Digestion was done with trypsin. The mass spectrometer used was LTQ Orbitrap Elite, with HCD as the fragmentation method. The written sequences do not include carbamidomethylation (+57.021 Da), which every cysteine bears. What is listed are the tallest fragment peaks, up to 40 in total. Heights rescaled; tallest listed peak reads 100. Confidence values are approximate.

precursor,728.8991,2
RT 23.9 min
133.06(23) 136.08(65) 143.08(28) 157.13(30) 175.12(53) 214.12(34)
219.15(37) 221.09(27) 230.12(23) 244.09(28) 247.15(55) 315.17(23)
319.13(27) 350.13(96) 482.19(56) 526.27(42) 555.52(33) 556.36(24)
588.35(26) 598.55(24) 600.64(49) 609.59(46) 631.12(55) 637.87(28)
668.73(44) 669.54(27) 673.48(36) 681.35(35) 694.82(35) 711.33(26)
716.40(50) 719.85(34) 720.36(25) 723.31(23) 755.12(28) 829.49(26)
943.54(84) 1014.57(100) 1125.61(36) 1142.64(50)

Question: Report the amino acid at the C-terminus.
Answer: Arginine, i.e. R.

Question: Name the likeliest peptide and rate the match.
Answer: AAATQANLQTLQAR
Confidence: 99%

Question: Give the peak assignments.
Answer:
143.08	b_2
175.12	y_1
214.12	b_3
315.17	b_4
588.35	y_5
716.40	y_6
829.49	y_7
943.54	y_8
1014.57	y_9
1125.61	y_10-NH3
1142.64	y_10

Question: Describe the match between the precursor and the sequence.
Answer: Since the calculated m/z is 728.8970, the error works out to +2.9 ppm.

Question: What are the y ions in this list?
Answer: y1, y5, y6, y7, y8, y9 and y10.